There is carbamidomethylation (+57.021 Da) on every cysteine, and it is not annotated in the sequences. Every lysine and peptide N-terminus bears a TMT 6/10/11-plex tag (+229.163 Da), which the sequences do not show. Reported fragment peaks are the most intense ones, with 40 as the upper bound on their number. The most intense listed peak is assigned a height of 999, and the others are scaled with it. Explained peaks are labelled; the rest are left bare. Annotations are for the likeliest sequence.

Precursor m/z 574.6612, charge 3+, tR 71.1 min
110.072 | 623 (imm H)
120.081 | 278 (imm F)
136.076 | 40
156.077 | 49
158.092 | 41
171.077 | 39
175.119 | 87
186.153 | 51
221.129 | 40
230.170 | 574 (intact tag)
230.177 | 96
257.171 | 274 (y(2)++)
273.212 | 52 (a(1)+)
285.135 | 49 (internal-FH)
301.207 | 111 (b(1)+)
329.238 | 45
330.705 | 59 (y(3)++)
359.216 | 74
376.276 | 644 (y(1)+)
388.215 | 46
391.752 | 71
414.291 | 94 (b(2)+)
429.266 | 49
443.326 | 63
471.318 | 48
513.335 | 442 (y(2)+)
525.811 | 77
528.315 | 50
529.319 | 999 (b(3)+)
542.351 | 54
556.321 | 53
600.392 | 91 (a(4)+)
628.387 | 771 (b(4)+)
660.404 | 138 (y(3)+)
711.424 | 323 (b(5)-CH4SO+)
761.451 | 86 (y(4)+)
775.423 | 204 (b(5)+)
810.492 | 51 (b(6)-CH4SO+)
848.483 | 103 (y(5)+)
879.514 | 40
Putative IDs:
#1 ALDVM[Oxidation]VSTFHK | very high, 99%
Modified residues: oxidation on M5
Calculated mass: 1720.9588 Da
Backbone bonds with an ion: 10 of 10
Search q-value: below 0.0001
From protein: Protein S100-A4 (S100A4, P26447)
Position in protein: 8-18
Neutral mass: 1720.962 Da
Stretches of unproven order: none

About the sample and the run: The specimen is from Homo sapiens. The sample: run type: fraction series; material: cells; fraction: 7. Peptides were generated by digestion with trypsin. The measurements used Q Exactive HF as the mass spectrometer and HCD for fragmentation.